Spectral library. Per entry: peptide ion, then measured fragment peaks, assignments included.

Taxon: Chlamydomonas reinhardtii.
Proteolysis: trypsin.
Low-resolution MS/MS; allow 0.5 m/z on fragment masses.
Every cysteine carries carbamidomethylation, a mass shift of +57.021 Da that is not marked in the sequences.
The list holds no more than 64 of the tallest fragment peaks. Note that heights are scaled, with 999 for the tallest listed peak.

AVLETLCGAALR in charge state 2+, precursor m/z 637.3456
628.50 999 p-H2O++
552.44 984 y10++
835.66 803
647.36 656 y6
861.56 535 y8
627.52 474 b6
487.35 442 y5
359.21 406 y3
760.42 337 y7
990.60 279 y9
787.46 261 b7
915.45 250 b9
609.37 234 b6-H2O
648.38 216 y6 13C
655.18 210
619.57 189
986.51 183 b10
288.20 179 y2
543.45 176
862.52 175 y8 13C
545.38 171
413.21 160 b4
625.15 158
514.34 155 b5
1099.66 150 b11
584.37 142
991.60 137 y9 13C
537.54 127
610.47 116 b6-H2O 13C
585.46 114
761.31 112 y7 13C
618.74 109
617.45 102
430.30 96 y4
769.40 92 b7-H2O
488.34 90 y5 13C
916.48 90 b9 13C
652.74 89
1103.66 85 y10
626.11 84
836.46 82
897.41 81 b9-H2O
788.46 80 b7 13C
599.50 72 a6
496.35 70 b5-H2O
826.64 70
536.47 68
987.48 67 b10 13C
616.39 67
703.42 66
574.77 65
284.25 65 b3
735.39 64
822.47 62
1104.70 61 y10 13C
844.51 61
770.31 60
528.55 58
561.81 58
615.59 57
516.70 55
535.33 55
974.47 55
925.60 55
Certainty: very strong